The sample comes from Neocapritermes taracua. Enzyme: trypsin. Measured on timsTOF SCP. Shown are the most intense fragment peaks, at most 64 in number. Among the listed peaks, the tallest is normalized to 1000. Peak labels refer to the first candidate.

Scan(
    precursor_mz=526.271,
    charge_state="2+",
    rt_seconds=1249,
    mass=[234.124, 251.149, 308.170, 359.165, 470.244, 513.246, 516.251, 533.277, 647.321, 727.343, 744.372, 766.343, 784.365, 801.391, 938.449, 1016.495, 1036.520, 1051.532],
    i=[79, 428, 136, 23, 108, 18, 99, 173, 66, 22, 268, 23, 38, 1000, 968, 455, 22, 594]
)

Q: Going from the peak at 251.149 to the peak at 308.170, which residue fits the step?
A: Here the gap is 57.021, a match for glycine (G) with its residue mass of 57.021.

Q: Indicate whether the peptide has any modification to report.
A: None to report.

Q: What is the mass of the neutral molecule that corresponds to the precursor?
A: That works out to 1050.527 Da: (m/z − 1.00728) × 2.

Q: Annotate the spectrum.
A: 533.277 [y4]; 647.321 [y5 +N]; 744.372 [y6 +P]; 801.391 [y7 +G]; 938.449 [y8 +H]; 251.149 [b2 +LH]; 308.170 [b3 +G]; 516.251 [y4-NH3]; 727.343 [y6-NH3]; 784.365 [y7-NH3]; 1051.532 [precursor]; 359.165 [int NPF]

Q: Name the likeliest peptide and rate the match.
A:
- LHGPNPFNR (prob. 0.99)

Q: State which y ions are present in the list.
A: y4, y5, y6, y7 and y8.

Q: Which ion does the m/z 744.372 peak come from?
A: The identity of the m/z 744.372 peak is y6: the last 6 residues (PNPFNR), charge 1+.

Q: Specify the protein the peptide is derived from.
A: Laccase BP76 (A0A0S3AND7), residues 442 to 450.

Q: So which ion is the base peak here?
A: m/z 801.391 is identified as y7, representing the last 7 residues (GPNPFNR), charge 1+.